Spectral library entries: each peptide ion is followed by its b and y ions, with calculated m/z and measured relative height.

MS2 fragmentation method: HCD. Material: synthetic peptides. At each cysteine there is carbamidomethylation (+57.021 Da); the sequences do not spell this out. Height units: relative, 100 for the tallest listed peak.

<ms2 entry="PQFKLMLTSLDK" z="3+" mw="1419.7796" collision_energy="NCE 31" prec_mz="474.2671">
<mz_values>147.113 226.119 251.145 262.140 282.155 307.687 338.697 373.187 375.224 429.749 462.256 480.273 501.282 523.789 524.807 563.304 580.331 598.341 614.366 637.844 662.371 676.388 745.407 807.428 858.491 920.512 1046.570 1048.607</mz_values>
<intensity_values>31 54 5 42 3 14 2 16 18 5 44 1 21 5 10 100 4 17 16 9 14 72 12 42 4 31 2 6</intensity_values>
<ann>"y1+" "b2+" "b4++" "y2+" "y5++" "b5++" "y6++" "b3+" "y3+" "b7++" "y4+" "b8++" "b4+" "b9++" "y9++" "y5+" "b10++" "y10++" "b5+" "b11++" "y11++" "y6+" "b6+" "y7+" "b7+" "y8+" "b9+" "y9+"</ann>
</ms2>

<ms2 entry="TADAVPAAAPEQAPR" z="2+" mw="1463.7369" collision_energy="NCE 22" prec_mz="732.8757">
<mz_values>288.119 343.209 359.156 458.225 504.267 553.801 697.352 768.389 839.437 910.474 1007.527 1106.595</mz_values>
<intensity_values>4 1 17 33 20 2 9 7 2 1 100 2</intensity_values>
<ann>"b3+" "y3+" "b4+" "b5+" "y10++" "y11++" "b8+" "b9+" "y8+" "y9+" "y10+" "y11+"</ann>
</ms2>

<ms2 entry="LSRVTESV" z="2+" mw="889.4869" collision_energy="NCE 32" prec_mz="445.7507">
<mz_values>118.086 201.123 205.118 279.174 343.695 357.224 387.211 456.293 557.341 686.383 690.378 773.415 777.410</mz_values>
<intensity_values>53 7 57 2 2 17 2 9 23 100 7 54 26</intensity_values>
<ann>"y1+" "b2+" "y2+" "b5++" "b6++" "b3+" "b7++" "b4+" "b5+" "b6+" "y6+" "b7+" "y7+"</ann>
</ms2>

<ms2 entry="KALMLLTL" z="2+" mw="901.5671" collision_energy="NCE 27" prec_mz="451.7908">
<mz_values>132.102 200.139 233.150 279.178 313.223 335.720 346.234 386.243 444.264 557.348 670.432 771.480</mz_values>
<intensity_values>64 2 100 1 10 2 4 12 18 73 96 38</intensity_values>
<ann>"y1+" "b2+" "y2+" "b5++" "b3+" "b6++" "y3+" "b7++" "b4+" "b5+" "b6+" "b7+"</ann>
</ms2>

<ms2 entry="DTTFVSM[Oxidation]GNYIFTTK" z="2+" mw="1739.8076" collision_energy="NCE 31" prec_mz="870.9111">
<mz_values>147.113 217.082 248.160 318.130 349.208 465.198 496.277 545.766 564.266 589.282 609.361 638.816 651.298 712.350 772.424 886.467 943.488 1090.524 1132.462 1177.556 1276.624 1423.693</mz_values>
<intensity_values>15 17 35 48 57 39 93 2 13 9 31 4 4 4 15 7 46 19 4 100 35 7</intensity_values>
<ann>"y1+" "b2+" "y2+" "b3+" "y3+" "b4+" "y4+" "y9++" "b5+" "y10++" "y5+" "y11++" "b6+" "y12++" "y6+" "y7+" "y8+" "y9+" "b10+" "y10+" "y11+" "y12+"</ann>
</ms2>

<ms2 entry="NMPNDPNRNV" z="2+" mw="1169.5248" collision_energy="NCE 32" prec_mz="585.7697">
<mz_values>118.086 232.129 246.091 343.143 388.230 463.228 502.273 528.748 599.326 714.353 828.396 925.449</mz_values>
<intensity_values>1 2 7 2 2 53 3 2 93 17 24 100</intensity_values>
<ann>"y1+" "y2+" "b2+" "b3+" "y3+" "y8++" "y4+" "y9++" "y5+" "y6+" "y7+" "y8+"</ann>
</ms2>

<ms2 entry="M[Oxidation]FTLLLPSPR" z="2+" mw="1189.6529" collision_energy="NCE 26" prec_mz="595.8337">
<mz_values>272.172 295.111 359.204 396.159 456.257 509.243 569.341 622.327 682.425 735.411 795.509 896.556 1043.625</mz_values>
<intensity_values>3 46 3 24 100 12 60 22 55 14 41 55 5</intensity_values>
<ann>"y2+" "b2+" "y3+" "b3+" "y4+" "b4+" "y5+" "b5+" "y6+" "b6+" "y7+" "y8+" "y9+"</ann>
</ms2>

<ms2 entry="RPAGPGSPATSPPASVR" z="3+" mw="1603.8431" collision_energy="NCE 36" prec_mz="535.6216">
<mz_values>175.119 254.161 265.158 268.651 274.187 312.167 313.685 325.198 360.693 361.219 382.220 396.212 432.257 446.735 529.309 536.294 623.326 626.362 713.394 720.379 791.416 814.442 885.479 892.464 979.496 982.532</mz_values>
<intensity_values>9 2 13 1 1 12 48 2 10 2 7 5 7 3 74 11 76 100 29 1 23 26 8 5 7 2</intensity_values>
<ann>"y1+" "b2+" "y5++" "b6++" "y2+" "b7++" "y6++" "b3+" "b8++" "y3+" "b4+" "b9++" "y4+" "b10++" "y5+" "b6+" "b7+" "y6+" "y7+" "b8+" "b9+" "y8+" "y9+" "b10+" "b11+" "y10+"</ann>
</ms2>

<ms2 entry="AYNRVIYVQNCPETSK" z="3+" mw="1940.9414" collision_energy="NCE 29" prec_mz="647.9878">
<mz_values>147.113 234.145 235.108 253.130 281.148 302.664 335.193 359.206 361.163 418.184 440.737 464.235 482.214 490.272 505.252 531.748 554.301 561.288 604.320 611.322 613.280 691.338 717.404 721.319 797.406 835.361 854.428 880.468 935.959 963.420 979.536 1062.488 1107.595 1221.637 1225.552 1381.668</mz_values>
<intensity_values>8 10 4 2 3 6 20 8 4 3 15 4 6 4 16 2 1 84 30 3 3 7 83 31 3 72 13 100 2 38 44 13 13 4 7 1</intensity_values>
<ann>"y1+" "y2+" "b2+" "b4++" "y5++" "b5++" "y3+" "b6++" "y6++" "y7++" "b7++" "y4+" "y8++" "b8++" "b4+" "y9++" "b9++" "y5+" "b5+" "b10++" "y10++" "b11++" "b6+" "y6+" "y13++" "y7+" "y14++" "b7+" "y15++" "y8+" "b8+" "y9+" "b9+" "b10+" "y10+" "b11+"</ann>
</ms2>

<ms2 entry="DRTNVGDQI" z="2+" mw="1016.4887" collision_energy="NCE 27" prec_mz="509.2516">
<mz_values>132.102 260.160 272.135 293.651 322.162 373.183 375.187 379.675 432.209 443.704 487.226 531.277 586.294 643.316 758.343 886.401</mz_values>
<intensity_values>30 11 8 7 9 3 2 18 4 4 33 2 73 54 100 74</intensity_values>
<ann>"y1+" "y2+" "b2+" "b5++" "b6++" "b3+" "y3+" "b7++" "y4+" "b8++" "b4+" "y5+" "b5+" "b6+" "b7+" "b8+"</ann>
</ms2>

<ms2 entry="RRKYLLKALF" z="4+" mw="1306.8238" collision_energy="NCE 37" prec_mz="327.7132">
<mz_values>157.108 166.086 221.156 302.688 313.210 343.894 359.230 415.772 441.304 478.302 479.819 498.318 515.338 604.368 717.452 830.536</mz_values>
<intensity_values>14 100 27 16 24 16 27 33 7 7 53 8 9 13 13 17</intensity_values>
<ann>"b2++" "y1+" "b3++" "b4++" "b2+" "b8+++" "b5++" "b6++" "b3+" "y4+" "b7++" "y8++" "b8++" "b4+" "b5+" "b6+"</ann>
</ms2>

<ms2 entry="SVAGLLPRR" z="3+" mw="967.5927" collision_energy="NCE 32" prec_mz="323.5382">
<mz_values>175.119 187.108 214.640 271.182 327.724 356.235 391.753 428.273 441.288 541.357 654.441 711.462</mz_values>
<intensity_values>37 13 10 10 5 28 100 29 4 7 2 3</intensity_values>
<ann>"y1+" "b2+" "y3++" "y4++" "y5++" "y6++" "y7++" "y3+" "y8++" "y4+" "y5+" "y6+"</ann>
</ms2>

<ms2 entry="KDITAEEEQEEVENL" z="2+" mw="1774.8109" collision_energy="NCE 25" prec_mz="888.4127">
<mz_values>132.102 246.145 357.213 375.187 458.261 474.256 529.298 587.267 603.298 651.788 658.341 701.323 732.341 765.844 787.383 822.865 860.400 916.426 1044.484 1173.527 1302.570 1401.638 1530.681</mz_values>
<intensity_values>13 89 21 59 28 11 35 26 9 100 39 42 11 54 28 32 18 30 39 30 41 34 17</intensity_values>
<ann>"y1+" "y2+" "b3+" "y3+" "b4+" "y4+" "b5+" "b10++" "y5+" "b11++" "b6+" "b12++" "y6+" "b13++" "b7+" "b14++" "y7+" "b8+" "b9+" "b10+" "b11+" "b12+" "b13+"</ann>
</ms2>

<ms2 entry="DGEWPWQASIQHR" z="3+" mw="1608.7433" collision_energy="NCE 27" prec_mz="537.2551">
<mz_values>173.056 175.119 302.098 312.178 356.198 420.228 440.236 488.178 513.267 561.794 640.353 654.833 711.390 719.355 839.448 1025.528</mz_values>
<intensity_values>9 3 18 1 1 1 3 5 9 100 7 51 12 3 12 3</intensity_values>
<ann>"b2+" "y1+" "b3+" "y2+" "y6++" "y7++" "y3+" "b4+" "y8++" "y9++" "y5+" "y10++" "y6+" "y11++" "y7+" "y8+"</ann>
</ms2>